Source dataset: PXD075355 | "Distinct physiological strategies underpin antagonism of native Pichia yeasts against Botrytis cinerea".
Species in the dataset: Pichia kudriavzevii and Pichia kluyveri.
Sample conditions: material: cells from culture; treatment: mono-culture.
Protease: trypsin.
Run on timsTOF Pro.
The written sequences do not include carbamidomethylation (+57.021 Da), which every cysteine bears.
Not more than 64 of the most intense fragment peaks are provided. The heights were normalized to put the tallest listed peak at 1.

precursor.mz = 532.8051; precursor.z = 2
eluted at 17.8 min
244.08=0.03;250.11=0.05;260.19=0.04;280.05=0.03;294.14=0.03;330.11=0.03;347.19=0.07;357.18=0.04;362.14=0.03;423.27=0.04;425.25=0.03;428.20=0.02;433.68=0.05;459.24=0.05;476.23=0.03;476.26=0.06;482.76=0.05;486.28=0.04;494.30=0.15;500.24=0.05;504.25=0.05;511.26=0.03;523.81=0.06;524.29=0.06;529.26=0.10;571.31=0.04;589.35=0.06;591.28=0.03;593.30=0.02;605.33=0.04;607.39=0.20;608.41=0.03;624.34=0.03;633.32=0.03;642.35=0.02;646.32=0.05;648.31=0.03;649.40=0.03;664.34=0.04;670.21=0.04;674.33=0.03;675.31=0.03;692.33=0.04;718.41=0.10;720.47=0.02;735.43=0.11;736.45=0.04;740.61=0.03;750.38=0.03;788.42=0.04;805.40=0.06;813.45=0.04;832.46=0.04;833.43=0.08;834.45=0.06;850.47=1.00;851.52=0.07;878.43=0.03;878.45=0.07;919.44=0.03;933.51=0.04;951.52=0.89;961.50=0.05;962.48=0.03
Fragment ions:
260.19 → y2+ +LK
423.27 → y3+ +Y
494.30 → y4+ +A
607.39 → y5+ +I
735.43 → y6+ +Q
850.47 → y7+ +D
951.52 → y8+ +T
476.26 → y8++
571.31 → b5+
642.35 → b6+ +A
805.40 → b7+ +Y
718.41 → y6-NH3+
832.46 → y7-H2O+
833.43 → y7-NH3+
933.51 → y8-H2O+
624.34 → b6-H2O+
523.81 → parent-H2O++
524.29 → parent-NH3++
357.18 → internal DQI
Likeliest peptide: ITDQIAYLK
Probability: 0.99
Formula: C49H81N11O15; Calculated monoisotopic mass: 1063.5914 Da; Error: +4.0 ppm; Backbone bonds with an ion: 7 of 8; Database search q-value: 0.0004; Stretches of unproven order: L8-K9